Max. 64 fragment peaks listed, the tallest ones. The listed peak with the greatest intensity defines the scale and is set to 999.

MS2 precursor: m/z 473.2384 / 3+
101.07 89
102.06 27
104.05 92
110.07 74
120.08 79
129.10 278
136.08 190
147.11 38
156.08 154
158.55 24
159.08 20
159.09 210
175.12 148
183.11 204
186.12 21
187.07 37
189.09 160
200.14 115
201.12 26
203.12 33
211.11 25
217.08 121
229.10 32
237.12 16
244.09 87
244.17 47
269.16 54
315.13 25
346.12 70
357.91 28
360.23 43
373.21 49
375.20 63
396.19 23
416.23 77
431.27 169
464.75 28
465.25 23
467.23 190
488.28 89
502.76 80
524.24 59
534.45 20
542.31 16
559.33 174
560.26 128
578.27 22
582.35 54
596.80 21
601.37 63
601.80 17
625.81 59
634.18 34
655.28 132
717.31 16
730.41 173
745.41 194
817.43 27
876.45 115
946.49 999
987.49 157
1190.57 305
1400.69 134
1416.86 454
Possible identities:
- QVADQMWQAGKR (99%)
Modified residues: none
Molecular formula: C60H96N20O18S
Mass error: +0.1 ppm
Matched intensity: 37%
Backbone bonds with an ion: 9 of 11
Species: Homo sapiens
Residues the ladder does not order: Q1-V2, G10-K11
Marked peaks: 175.12 (y1) | 360.23 (y3) | 431.27 (y4) | 559.33 (y5) | 745.41 (y6) | 373.21 (y6 2+) | 876.45 (y7) | 502.76 (y8 2+) | 560.26 (y9 2+) | 1190.57 (y10) | 987.49 (y8-NH3) | 211.11 (b2-NH3) | 396.19 (b4-H2O) | 524.24 (b5-H2O) | 655.28 (b6-H2O) | 101.07 (a1) | 200.14 (a2) | 467.23 (precursor-H2O 3+) | 315.13 (internal ADQ) | 104.05 (immonium M) | 159.09 (immonium W)

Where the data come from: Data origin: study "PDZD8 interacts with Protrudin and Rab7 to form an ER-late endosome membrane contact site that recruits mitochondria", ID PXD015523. Origin (species): Homo sapiens. Conditions of this sample: strain: HCT116; material: cells; treatment: DSP crosslinking; extract: immunoprecipitation, on-bead tryptic digest. Proteins were proteolysed with trypsin. Source instrument: Q Exactive Plus. Fragment m/z values are singly charged equivalents where a charge could be assigned, and as recorded otherwise.